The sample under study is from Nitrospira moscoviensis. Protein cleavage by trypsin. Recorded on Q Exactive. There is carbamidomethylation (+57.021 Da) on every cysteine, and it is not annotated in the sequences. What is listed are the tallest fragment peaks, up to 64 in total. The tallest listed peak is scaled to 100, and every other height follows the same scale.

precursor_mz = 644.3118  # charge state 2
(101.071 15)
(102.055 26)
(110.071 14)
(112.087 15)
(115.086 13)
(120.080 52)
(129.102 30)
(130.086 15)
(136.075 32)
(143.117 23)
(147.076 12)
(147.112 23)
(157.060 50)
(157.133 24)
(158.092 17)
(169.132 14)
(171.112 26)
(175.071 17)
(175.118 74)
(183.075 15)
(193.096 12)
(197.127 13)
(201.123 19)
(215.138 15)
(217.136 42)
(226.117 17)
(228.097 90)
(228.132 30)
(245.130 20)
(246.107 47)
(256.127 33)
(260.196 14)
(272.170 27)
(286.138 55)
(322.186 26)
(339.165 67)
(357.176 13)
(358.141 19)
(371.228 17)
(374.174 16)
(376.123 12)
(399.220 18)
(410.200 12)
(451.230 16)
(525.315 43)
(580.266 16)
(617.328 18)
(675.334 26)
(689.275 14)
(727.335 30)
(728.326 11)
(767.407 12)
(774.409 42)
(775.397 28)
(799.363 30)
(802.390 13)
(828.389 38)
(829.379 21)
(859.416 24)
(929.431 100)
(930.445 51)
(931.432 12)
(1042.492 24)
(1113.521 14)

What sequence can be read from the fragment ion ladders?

The precursor's neutral mass is 1286.609 Da, given m/z 644.3118 and charge 2+.

y fragments, read from the C-terminus, starting with one water and one proton (19.018):
y1 175.118: +156.100 = R
y2 322.186: +147.068 = F
y3 451.230: +129.044 = E
y4 580.266: +129.036 = E
y5 727.335: +147.069 = F
y6 828.389: +101.054 = T
y7 929.431: +101.042 = T
Remainder from the last y ion to MH+: 358.19 = a gap, not read here

The b series is read from the N-terminus and starts from a proton (1.007):
b2 175.071: +174.064 = possibly S + S
b3 246.107: +71.036 = A
b 1113.521: +867.414 = a gap, not read here
End of the b ladder to MH+ - H2O: 156.08 = R

Between the cleavages of b 246.107 and y 929.431, by the precursor mass: 113.09 = L/I

Together the steps give <gap 174.064>ALTTFEEFR, with each open stretch written as its mass. Each L may be isoleucine.

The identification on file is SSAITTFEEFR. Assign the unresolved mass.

174.064: SS, 174.064 by calculation
The whole peptide comes to 1286.614 Da, against 1286.609 measured.

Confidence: confident, 99%
Fragment matches: y(1) at 175.118, y(2) at 322.186, y(3) at 451.230, y(4) at 580.266, y(5) at 727.335, y(6) at 828.389, y(7) at 929.431, b(2) at 175.071, b(3) at 246.107, b(10) at 1113.521, y(1)-NH3 at 158.092, b(2)-H2O at 157.060, b(3)-H2O at 228.097, a(2) at 147.076, imm E at 102.055, imm R-NH3 at 112.087, imm F at 120.080